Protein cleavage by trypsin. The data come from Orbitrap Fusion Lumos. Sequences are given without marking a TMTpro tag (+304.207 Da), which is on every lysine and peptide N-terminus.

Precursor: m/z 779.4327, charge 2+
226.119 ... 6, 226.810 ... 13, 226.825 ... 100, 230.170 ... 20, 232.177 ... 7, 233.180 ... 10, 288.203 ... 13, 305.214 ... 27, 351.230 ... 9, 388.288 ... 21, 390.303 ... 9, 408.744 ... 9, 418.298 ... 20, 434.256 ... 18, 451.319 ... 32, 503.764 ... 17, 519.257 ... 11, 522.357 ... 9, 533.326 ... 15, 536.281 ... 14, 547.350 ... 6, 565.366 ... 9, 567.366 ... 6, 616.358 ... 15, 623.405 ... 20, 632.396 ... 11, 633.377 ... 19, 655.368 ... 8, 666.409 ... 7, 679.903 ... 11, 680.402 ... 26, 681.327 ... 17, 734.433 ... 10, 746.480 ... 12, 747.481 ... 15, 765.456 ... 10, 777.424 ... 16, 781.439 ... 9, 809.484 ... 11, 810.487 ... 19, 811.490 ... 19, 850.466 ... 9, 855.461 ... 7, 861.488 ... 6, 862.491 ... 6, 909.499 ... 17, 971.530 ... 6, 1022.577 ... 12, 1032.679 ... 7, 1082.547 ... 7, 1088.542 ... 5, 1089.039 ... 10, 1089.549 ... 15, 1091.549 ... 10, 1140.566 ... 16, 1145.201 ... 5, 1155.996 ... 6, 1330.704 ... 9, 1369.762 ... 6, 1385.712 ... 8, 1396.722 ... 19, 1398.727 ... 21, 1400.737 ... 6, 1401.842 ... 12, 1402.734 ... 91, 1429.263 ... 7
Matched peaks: 536.281: y4; 777.424: y7; 1140.566: y10; 418.298: b1; 565.366: b2; 781.439: b4; 909.499: b6; 1022.577: b7; 519.257: y4-NH3; 547.350: b2-H2O; 390.303: a1; 305.214: whole tag
Best candidate: LFSEAGLPTYR
Estimated confidence: 0.90
PTMs: only the fixed ones
Molecular formula: C66[13C]7H113N15[15N]2O20
Precursor mass error: -1.0 ppm
Stretches of unproven order: S3-E4, A5-G6, P8-R11